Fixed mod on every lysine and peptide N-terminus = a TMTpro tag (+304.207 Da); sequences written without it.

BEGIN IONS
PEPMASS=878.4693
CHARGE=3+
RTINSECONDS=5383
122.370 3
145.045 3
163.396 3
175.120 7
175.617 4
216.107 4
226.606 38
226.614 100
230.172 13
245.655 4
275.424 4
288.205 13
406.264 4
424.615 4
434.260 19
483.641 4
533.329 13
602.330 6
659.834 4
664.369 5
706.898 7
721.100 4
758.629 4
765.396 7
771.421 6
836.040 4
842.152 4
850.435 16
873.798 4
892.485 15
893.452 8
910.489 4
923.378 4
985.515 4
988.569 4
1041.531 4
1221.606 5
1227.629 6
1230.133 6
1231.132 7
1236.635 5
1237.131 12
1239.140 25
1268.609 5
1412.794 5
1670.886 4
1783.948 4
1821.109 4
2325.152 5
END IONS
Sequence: EVMADLEESKYQNAELR
Certainty: 99%
Mods: only the fixed ones | Molecular formula: C101[13C]14H187N25[15N]4O38S | Backbone bonds with an ion: 11 of 16 | Protein: AMP deaminase 2 (Ampd2, Q9DBT5) | Neutral mass: 2632.386 Da | Order not fixed by the main ion series: A4-D5, S9-K10, Y11-Q12, N13-E15
Matched peaks:
175.12: y1
288.21: y2
406.26: a1
434.26: b1
533.33: b2
602.33: y5
664.37: b3
706.90: y9²⁺
771.42: y10²⁺
850.44: b5
892.49: y12²⁺
893.45: y7
985.52: y14²⁺
1221.61: b8
1230.13: b16²⁺
1412.79: y9
1670.89: y11
1783.95: y12

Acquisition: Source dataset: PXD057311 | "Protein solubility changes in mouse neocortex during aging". The origin of the sample is Mus musculus. The proteins were cleaved with trypsin. How were the spectra acquired? On Orbitrap Exploris 480, using HCD.